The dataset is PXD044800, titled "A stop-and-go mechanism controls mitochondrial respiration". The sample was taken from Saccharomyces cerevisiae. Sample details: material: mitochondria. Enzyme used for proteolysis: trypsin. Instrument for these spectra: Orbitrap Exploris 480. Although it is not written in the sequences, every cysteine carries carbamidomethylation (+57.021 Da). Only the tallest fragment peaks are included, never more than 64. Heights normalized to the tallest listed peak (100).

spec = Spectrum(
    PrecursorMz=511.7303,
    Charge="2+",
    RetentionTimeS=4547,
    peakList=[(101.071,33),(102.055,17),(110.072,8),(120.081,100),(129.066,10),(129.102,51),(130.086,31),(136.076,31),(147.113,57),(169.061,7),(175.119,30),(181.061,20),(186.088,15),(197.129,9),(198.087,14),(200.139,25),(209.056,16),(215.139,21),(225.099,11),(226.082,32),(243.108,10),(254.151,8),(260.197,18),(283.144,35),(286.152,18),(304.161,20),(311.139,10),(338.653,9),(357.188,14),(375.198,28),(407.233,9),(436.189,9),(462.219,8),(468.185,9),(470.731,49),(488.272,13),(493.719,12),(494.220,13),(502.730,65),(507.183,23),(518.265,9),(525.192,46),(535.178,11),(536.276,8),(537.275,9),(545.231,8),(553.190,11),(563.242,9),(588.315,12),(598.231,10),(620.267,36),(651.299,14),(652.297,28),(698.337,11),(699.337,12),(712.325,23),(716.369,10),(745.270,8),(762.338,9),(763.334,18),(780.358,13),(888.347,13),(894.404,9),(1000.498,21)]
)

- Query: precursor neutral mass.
  In daltons, 1021.446, from (m/z − 1.00728) × 2.

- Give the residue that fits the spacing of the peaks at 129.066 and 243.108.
  The residue mass of asparagine (N) is 114.043, which matches the gap of 114.042.

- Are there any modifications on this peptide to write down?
  No, nothing to report.

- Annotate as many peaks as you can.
  175.12 y1 +R, 304.16 y2 +E, 518.27 y4 +DV, 780.36 y6 +FD, 894.40 y7 +N, 129.07 b2 +GA, 243.11 b3 +N, 286.15 y2-H2O, 762.34 y6-H2O, 763.33 y6-NH3, 225.10 b3-H2O, 226.08 b3-NH3, 101.07 a2, 502.73 p-H2O(2+), 102.06 imm. E, 120.08 imm. F

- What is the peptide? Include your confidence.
  GANFDDVER
Confidence: 0.95

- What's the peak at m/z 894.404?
  Identity of m/z 894.404: y7 - the last 7 residues (NFDDVER), charge 1+.

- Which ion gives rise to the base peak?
  The signal at m/z 120.081 corresponds to imm. F, namely the immonium ion of phenylalanine.

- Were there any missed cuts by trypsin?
  No site was missed.

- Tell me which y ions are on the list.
  y1, y2, y4, y6 and y7.